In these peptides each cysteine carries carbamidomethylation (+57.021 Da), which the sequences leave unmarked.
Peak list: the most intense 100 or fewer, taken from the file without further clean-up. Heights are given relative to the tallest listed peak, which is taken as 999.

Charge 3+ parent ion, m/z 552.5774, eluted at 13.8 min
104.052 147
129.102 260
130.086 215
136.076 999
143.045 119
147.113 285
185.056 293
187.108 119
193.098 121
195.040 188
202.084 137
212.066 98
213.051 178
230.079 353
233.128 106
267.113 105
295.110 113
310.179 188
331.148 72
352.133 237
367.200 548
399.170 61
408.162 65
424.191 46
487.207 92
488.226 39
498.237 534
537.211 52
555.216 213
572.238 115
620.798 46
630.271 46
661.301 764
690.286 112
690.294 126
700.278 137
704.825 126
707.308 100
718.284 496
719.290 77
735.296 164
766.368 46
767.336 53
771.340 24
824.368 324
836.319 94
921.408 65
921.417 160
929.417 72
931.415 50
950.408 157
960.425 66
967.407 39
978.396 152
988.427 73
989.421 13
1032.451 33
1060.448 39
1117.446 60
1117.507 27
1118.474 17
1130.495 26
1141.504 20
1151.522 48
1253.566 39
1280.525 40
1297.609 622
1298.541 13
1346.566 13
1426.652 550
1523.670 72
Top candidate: DNEGRYPYYMGYK (99%)
Formula: C75H102N18O23S
Monoisotopic mass: 1654.7086 Da
Mass error: +1.1 ppm
Matched intensity: 76%
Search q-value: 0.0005
Protein: Salivary lipocalin (TSGP1, F6K8G8)
Location: 75-87
Species: Ornithodoros moubata
Observed mass: 1654.710 Da
Fragment matches: 104.052: immonium M; 129.102: y1-18; 130.086: y1-17; 136.076: immonium Y; 147.113: y1; 202.084: a2; 212.066: b2-18; 213.051: b2-17; 230.079: b2; 267.113: YM-28 internal; 295.110: YM internal; 310.179: y2; 331.148: y5^2+; 352.133: YMG internal; 367.200: y3; 408.162: b7-17^2+; 424.191: YPY internal; 498.237: y4; 555.216: b5-17; 572.238: b5; 620.798: y9^2+; 661.301: y5; 704.825: y11-18^2+; 707.308: a6; 718.284: b6-17; 719.290: b6-17 isotope; 735.296: b6; 824.368: y6; 921.417: y7; 978.396: b8-17; 1297.609: y10; 1346.566: b11; 1426.652: y11; 1523.670: y12-17

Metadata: Species: Ornithodoros moubata. Recorded for this sample: material: saliva; time: adult, newly moulted, 4 months old; treatment: pilocarpine-stimulated salivation. Proteolysis: trypsin. Acquisition instrument: TripleTOF 6600.